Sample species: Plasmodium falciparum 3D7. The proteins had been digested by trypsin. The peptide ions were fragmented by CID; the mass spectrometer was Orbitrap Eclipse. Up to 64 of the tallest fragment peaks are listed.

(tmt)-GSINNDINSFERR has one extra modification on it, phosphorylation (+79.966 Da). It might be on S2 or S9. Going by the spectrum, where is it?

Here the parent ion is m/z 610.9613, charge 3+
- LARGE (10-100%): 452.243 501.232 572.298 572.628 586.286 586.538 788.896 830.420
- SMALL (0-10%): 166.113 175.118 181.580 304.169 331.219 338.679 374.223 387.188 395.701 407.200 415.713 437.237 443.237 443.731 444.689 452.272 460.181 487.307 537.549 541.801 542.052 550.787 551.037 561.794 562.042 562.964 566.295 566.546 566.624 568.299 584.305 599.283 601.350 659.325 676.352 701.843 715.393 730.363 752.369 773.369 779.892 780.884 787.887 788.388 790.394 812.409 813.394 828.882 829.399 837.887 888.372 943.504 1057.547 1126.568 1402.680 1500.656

Checked against y7++ at 501.232, b6 at 830.420 and b7 at 943.504: S9 fits, no fit for S2. The site turns out to be S9: (tmt)-GSINNDINS(ph)FERR.

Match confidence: very strong
Peak labels: y1 (175.12), y2 (331.22), y2++ (166.11), y4++ (304.17), y6 (888.37), y6++ (444.69), y7++ (501.23), b2 (374.22), b3 (487.31), b4 (601.35), b5 (715.39), b6 (830.42), b7 (943.50), b8 (1057.55), b11 (1500.66), b12++ (828.88), y3-NH3 (443.24), y5-H3PO4 (676.35), y5-H3PO4++ (338.68), y6-H3PO4 (790.39), y6-H3PO4++ (395.70), y7-H3PO4++ (452.24), b6-H2O (812.41), b6-NH3 (813.39), b9-H3PO4 (1126.57), b11-H3PO4 (1402.68), b12-H3PO4++ (779.89)